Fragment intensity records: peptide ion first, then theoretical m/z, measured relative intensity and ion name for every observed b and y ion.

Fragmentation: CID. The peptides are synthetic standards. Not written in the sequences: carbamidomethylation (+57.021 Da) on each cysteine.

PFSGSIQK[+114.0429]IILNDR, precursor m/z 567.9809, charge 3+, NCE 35
175.119	4	y1
245.128	9	b2
290.146	5	y2
315.682	1	y5(2+)
332.160	5	b3
372.224	5	y6(2+)
389.182	4	b4
404.189	32	y3
476.214	8	b5
480.251	12	b8(2+)
493.293	23	y7(2+)
517.273	95	y4
536.793	23	b9(2+)
557.322	16	y8(2+)
589.298	12	b6
593.335	22	b10(2+)
613.864	7	y9(2+)
630.357	100	y5
649.877	14	b11(2+)
657.380	6	y10(2+)
685.891	13	y11(2+)
706.898	6	b12(2+)
717.357	37	b7
729.407	39	y12(2+)
743.441	34	y6
764.412	7	b13(2+)
802.941	27	y13(2+)
959.495	5	b8
985.579	6	y7
1072.579	4	b9

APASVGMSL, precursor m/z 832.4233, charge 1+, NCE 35
240.134	1	b3
327.166	4	b4
350.174	1	y3
407.196	3	y4
426.235	30	b5
483.256	12	b6
506.264	18	y5
593.296	26	y6
614.297	58	b7
664.333	8	y7
701.329	100	b8
761.386	14	y8

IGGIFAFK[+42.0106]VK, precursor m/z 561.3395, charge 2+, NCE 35
171.113	4	b2
228.134	11	b3
246.181	5	y2
317.700	7	y5(2+)
341.218	20	b4
391.234	4	y6(2+)
416.287	11	y3
438.753	1	b8(2+)
447.776	5	y7(2+)
476.287	6	y8(2+)
488.287	14	b5
504.797	14	y9(2+)
634.392	30	y5
706.392	7	b7
781.461	100	y6
876.498	4	b8
894.545	4	y7
951.566	10	y8
975.566	17	b9
1008.588	11	y9

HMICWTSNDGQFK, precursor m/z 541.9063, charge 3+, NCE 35
269.107	4	b2
271.614	1	b4(2+)
294.181	10	y2
354.669	5	y6(2+)
364.654	18	b5(2+)
382.191	6	b3
398.185	28	y7(2+)
415.178	72	b6(2+)
422.240	2	y3
448.709	18	y8(2+)
458.694	4	b7(2+)
479.261	16	y4
515.715	10	b8(2+)
573.229	13	b9(2+)
594.288	14	y5
601.740	2	b10(2+)
621.764	1	y10(2+)
665.769	18	b11(2+)
678.306	1	y11(2+)
708.331	30	y6
728.301	22	b5
739.303	100	b12(2+)
795.363	64	y7
829.348	15	b6
896.411	14	y8
916.380	3	b7

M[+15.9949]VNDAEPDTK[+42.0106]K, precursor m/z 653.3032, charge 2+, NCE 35
247.111	9	b2
317.218	3	y2
361.154	5	b3
418.266	7	y3
476.181	11	b4
530.251	10	y9(2+)
533.293	3	y4
547.218	14	b5
579.786	2	y10(2+)
580.250	2	b10(2+)
630.346	100	y5
676.261	27	b6
759.388	28	y6
773.313	1	b7
830.425	16	y7
888.340	3	b8
945.452	13	y8
989.388	3	b9
1059.495	32	y9
1158.564	1	y10
1159.494	4	b10

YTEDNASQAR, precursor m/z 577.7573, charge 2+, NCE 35
175.119	5	y1
246.156	20	y2
265.118	32	b2
266.646	4	y5(2+)
323.667	1	y6(2+)
374.215	25	y3
394.161	7	b3
445.702	12	y8(2+)
461.247	71	y4
496.226	21	y9(2+)
509.188	18	b4
532.284	36	y5
623.231	8	b5
646.327	24	y6
694.268	12	b6
761.354	42	y7
781.300	3	b7
890.396	100	y8
909.358	8	b8
980.396	7	b9
991.444	8	y9